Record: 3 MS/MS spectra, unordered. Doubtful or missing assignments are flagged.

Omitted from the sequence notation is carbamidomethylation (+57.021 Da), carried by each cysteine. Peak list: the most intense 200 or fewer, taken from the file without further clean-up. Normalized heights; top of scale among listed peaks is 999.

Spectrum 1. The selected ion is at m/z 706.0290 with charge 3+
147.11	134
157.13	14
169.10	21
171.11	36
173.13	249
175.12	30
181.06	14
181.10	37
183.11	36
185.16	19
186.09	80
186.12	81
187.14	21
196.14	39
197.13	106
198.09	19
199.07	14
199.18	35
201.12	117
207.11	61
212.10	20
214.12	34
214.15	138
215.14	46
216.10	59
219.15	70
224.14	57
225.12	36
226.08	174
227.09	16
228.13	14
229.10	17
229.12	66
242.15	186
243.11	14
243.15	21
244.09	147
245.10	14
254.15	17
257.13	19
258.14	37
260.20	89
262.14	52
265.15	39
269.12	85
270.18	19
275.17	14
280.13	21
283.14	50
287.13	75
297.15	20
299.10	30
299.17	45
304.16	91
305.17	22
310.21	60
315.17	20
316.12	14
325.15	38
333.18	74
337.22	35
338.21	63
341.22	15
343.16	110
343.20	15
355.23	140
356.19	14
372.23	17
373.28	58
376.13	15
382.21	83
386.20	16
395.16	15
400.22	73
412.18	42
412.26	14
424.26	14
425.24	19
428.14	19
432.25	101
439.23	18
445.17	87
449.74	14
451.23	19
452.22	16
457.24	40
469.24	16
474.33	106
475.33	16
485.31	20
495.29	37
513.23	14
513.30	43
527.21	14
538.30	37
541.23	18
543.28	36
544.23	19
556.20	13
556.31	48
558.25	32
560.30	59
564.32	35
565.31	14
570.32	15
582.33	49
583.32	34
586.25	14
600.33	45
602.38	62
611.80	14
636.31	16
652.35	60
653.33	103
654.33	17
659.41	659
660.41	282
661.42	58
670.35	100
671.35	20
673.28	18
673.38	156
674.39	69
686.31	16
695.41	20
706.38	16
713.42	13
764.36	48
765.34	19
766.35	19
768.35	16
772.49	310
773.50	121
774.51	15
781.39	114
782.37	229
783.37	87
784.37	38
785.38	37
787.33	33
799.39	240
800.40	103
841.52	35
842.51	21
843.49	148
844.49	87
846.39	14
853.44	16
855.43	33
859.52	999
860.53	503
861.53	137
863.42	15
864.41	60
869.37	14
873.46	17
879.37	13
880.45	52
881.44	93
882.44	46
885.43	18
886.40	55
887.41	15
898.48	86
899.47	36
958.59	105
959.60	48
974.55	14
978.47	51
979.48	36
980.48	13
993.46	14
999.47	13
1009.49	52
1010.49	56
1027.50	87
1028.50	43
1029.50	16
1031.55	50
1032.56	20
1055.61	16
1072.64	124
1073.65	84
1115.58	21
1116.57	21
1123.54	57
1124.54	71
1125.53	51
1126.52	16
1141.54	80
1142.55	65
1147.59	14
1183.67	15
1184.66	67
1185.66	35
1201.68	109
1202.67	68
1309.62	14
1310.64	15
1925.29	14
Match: SRKNALELYQDFIEDFK (0.15); ISVNYLGNATTPTNPTDLPK (0.15)
Fragment annotation under the best match:
147.11,y1
216.10,a2
226.08,b2-H2O
244.09,b2
355.23,b3-NH3
356.19,b3-NH3 isotope
652.35,b6-H2O
653.33,b6-NH3
654.33,b6-NH3 isotope
659.41,y10++
670.35,b6
671.35,b6 isotope
782.37,b7-NH3
783.37,b7-NH3 isotope
799.39,b7
800.40,b7 isotope

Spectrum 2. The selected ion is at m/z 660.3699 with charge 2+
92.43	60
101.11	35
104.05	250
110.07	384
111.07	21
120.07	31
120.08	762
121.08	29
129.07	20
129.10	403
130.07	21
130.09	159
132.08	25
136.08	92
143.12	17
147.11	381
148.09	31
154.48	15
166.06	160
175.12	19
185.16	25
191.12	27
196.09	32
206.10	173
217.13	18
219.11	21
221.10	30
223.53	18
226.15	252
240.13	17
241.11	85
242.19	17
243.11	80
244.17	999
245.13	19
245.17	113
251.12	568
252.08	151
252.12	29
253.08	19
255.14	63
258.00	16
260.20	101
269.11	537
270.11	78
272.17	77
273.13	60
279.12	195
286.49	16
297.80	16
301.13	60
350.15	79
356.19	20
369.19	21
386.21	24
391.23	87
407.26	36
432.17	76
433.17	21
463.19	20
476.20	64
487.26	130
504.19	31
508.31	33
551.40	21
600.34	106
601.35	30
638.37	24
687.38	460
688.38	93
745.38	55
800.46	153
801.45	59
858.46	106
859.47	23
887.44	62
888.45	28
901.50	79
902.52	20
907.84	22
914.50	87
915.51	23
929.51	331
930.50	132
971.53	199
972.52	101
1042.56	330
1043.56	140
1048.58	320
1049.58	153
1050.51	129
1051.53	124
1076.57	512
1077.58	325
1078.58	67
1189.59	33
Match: QDFANGVLSKLK (0.55)
Fragment annotation:
101.11,a1
120.08,imm. F
129.10,y1-H2O
147.11,y1
226.15,b2-H2O
243.11,y2-NH3
244.17,b2
260.20,y2
391.23,b3
687.38,y6
688.38,y6 isotope
858.46,y8
859.47,y8 isotope
929.51,y9
930.50,y9 isotope
1042.56,b10-H2O
1043.56,b10-H2O isotope
1076.57,y10
1077.58,y10 isotope

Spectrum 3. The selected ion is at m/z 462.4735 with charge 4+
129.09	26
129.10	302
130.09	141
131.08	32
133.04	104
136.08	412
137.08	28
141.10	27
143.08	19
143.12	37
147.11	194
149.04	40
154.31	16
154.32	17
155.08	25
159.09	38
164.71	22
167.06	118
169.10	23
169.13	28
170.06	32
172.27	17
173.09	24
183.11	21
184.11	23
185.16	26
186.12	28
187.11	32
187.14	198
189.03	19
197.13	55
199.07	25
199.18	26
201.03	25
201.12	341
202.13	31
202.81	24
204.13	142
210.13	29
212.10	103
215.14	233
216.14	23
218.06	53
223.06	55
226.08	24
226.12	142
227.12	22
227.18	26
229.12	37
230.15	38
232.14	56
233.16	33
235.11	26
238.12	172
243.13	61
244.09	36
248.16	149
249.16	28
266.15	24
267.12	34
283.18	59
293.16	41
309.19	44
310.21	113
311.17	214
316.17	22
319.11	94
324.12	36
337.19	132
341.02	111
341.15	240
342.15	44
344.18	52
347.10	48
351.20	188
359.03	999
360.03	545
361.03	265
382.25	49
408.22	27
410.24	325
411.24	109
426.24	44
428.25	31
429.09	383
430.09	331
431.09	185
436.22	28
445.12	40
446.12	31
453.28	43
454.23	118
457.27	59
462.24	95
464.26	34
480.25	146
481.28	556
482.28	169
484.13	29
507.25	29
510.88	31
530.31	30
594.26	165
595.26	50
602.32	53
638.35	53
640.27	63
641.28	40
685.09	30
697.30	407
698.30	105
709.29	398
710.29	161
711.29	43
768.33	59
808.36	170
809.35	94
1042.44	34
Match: KDPLDSMTQLCTFYK (0.85)
Calculated mass: 1845.8641 Da; Precursor mass error: +0.4 ppm; Share of listed intensity explained: 17%; Residues the ladder does not order: K1-P3, D5-T8, Q9-T12
Fragment annotation:
129.10,y1-H2O
136.08,imm. Y
147.11,y1
226.12,b2-H2O
310.21,y2
341.15,b3
454.23,b4
457.27,y3
480.25,y7++
697.30,y11++

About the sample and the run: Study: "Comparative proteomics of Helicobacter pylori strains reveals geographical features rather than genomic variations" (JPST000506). Sample details: organism: Helicobacter pylori. Cleaved with trypsin. Low-resolution MS/MS; allow 0.5 m/z on fragment masses.